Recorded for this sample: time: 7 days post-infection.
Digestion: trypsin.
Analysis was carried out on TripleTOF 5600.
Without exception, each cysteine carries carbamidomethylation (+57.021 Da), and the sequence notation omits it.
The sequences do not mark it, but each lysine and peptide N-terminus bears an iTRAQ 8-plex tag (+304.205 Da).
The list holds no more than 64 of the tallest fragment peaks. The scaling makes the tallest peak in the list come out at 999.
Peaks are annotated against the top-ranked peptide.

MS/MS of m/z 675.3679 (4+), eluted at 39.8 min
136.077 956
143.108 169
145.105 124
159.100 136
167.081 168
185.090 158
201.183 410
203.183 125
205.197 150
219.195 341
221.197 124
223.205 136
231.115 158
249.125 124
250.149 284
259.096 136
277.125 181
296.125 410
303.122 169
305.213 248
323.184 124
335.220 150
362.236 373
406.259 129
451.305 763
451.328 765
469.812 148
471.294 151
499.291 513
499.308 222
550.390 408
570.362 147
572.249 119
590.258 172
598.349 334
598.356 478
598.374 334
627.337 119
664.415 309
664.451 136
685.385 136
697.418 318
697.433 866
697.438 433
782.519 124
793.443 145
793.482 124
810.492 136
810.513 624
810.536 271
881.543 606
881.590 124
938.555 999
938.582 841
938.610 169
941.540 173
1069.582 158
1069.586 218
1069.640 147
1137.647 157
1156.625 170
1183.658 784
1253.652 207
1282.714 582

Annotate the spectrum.
y2 +VK: 550.390
y4 +EN: 793.482
y6 +EF: 1069.582
y7 +S: 1156.625
y8 +P: 1253.652
y8(2+): 627.337
b1 +G: 362.236
b2 +H: 499.291
b2(2+): 250.149
b3 +V: 598.356
b4 +V: 697.433
b5 +L: 810.513
b6 +A: 881.543
b7 +G: 938.582
b9 +MN: 1183.658
b10 +V: 1282.714
a2: 471.294
a3: 570.362
a5: 782.519
int PS-18: 167.081
int PS: 185.090
immonium Y: 136.077
intact tag: 305.213

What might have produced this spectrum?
{"GHVVLAGMNVYPSEFENVK": "very high, 99%"}

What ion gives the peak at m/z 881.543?
The peak at m/z 881.543 belongs to b6, i.e. the first 6 residues (GHVVLA), charge 1+.

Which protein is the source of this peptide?
Thioredoxin domain-containing protein (PDIA5, A0ABI7XN70), residues 203 to 221.

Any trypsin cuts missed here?
No missed sites.

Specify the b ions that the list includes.
b1, b2, b3, b4, b5, b6, b7, b9 and b10.